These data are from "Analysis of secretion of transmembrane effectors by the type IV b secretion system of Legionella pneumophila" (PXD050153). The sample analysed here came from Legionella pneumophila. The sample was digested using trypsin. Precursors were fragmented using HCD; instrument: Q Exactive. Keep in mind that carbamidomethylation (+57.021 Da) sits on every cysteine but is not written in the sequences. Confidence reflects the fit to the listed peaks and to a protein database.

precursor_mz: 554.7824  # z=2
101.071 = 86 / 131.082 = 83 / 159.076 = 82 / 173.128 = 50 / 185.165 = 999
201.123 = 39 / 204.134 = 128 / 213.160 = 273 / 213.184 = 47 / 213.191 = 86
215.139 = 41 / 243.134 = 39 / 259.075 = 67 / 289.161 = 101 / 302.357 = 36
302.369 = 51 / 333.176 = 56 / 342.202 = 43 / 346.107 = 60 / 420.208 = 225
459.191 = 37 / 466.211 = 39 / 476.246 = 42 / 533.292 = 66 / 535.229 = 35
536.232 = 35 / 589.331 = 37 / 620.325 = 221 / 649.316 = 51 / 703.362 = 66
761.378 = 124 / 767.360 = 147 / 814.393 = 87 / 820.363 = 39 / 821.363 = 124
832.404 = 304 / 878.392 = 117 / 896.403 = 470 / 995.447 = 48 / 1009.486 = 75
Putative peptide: VIEM[+15.9949]SLSEGK
How sure: secure
Also possible: none
PTMs: oxidation on M4 | Elemental formula: C46H81N11O18S | Theoretical neutral mass: 1107.5482 Da | Explained intensity: 71% | Bond coverage: 8 of 9 | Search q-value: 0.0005 | Observed mass: 1107.550 Da | Specificity: one end was not made by the enzyme
Assigned peaks:
173.128: internal SL-CO
185.165: a2
201.123: internal SL
204.134: y2
213.160: b2
215.139: internal IE-CO
243.134: internal IE
333.176: y3
342.202: b3
420.208: y4
533.292: y5
620.325: y6
703.362: y7-CH4SO
767.360: y7
832.404: y8-CH4SO
878.392: y8-H2O
896.403: y8
1009.486: y9